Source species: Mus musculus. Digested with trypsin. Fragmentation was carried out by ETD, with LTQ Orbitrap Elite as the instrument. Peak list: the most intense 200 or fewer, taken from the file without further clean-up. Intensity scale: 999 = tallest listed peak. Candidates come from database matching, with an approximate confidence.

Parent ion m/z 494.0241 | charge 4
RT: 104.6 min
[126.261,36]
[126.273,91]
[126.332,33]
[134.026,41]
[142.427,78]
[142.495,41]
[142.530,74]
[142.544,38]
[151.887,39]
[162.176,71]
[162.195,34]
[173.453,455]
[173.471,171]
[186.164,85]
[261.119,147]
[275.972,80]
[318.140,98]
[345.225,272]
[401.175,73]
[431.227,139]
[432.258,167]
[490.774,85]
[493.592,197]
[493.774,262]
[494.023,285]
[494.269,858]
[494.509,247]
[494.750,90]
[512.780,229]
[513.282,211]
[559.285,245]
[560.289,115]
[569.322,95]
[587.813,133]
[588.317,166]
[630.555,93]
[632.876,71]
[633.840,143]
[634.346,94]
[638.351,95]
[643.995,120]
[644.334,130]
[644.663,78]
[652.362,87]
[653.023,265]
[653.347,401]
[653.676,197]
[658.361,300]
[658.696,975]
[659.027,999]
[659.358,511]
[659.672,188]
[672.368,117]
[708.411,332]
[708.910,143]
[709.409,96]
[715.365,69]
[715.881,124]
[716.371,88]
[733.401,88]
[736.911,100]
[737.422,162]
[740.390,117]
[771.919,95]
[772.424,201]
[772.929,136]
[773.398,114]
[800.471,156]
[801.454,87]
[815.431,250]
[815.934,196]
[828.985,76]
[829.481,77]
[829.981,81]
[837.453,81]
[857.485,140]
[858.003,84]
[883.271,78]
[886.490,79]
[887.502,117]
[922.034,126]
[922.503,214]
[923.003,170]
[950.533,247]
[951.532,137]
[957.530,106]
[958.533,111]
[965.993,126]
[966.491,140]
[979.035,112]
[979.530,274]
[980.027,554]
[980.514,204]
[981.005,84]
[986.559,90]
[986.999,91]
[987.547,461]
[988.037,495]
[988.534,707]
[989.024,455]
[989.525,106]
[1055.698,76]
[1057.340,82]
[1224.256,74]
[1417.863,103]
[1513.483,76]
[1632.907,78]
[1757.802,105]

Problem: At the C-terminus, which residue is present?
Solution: K = lysine.

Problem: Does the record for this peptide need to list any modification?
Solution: The answer is no.

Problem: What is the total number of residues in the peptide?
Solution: It contains 19 residues.

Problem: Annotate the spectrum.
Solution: 345.23 -> z3 +TLK; 432.26 -> z4 +S; 708.41 -> z6 +YL; 837.45 -> z7 +E; 950.53 -> z8 +L; 587.81 -> z10 2+ +SH; 736.91 -> z13 2+ +GLK; 772.42 -> z14 2+ +A; 828.99 -> z15 2+ +I; 857.49 -> z16 2+ +G; 261.12 -> c3 +DAG; 318.14 -> c4 +G; 431.23 -> c5 +I; 559.29 -> c7 +AG; 672.37 -> c8 +L; 800.47 -> c9 +K; 887.50 -> c10 +S; 512.78 -> c11 2+ +H; 569.32 -> c12 2+ +L; 633.84 -> c13 2+ +E; 715.37 -> c14 2+ +Y; 771.92 -> c15 2+ +L; 815.43 -> c16 2+ +S; 922.50 -> c18 2+ +TL; 709.41 -> z6+H; 886.49 -> c10-H; 494.02 -> parent 4+; 658.36 -> parent 3+; 513.28 -> c11 2+ isotope; 560.29 -> c7 isotope; 588.32 -> z10 2+ isotope; 634.35 -> c13 2+ isotope; 772.93 -> z14 2+ isotope; 815.93 -> c16 2+ isotope; 829.48 -> z15 2+ isotope; 829.98 -> z15 2+ 2nd isotope; 923.00 -> c18 2+ isotope; 951.53 -> z8 isotope

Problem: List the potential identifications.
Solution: DAGGIAGLKSHLEYLSTLK
Match probability: 99%
Other contenders: none in contention

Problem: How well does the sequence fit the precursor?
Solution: The calculated value is m/z 494.0230, and the resulting error is +2.2 ppm.

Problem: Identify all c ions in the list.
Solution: c3, c4, c5, c7, c8, c9, c10, c11, c12, c13, c14, c15, c16 and c18.

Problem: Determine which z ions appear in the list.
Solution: z3, z4, z6, z7, z8, z10, z13, z14, z15 and z16.

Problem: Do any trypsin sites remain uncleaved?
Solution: 1 missed, following K9.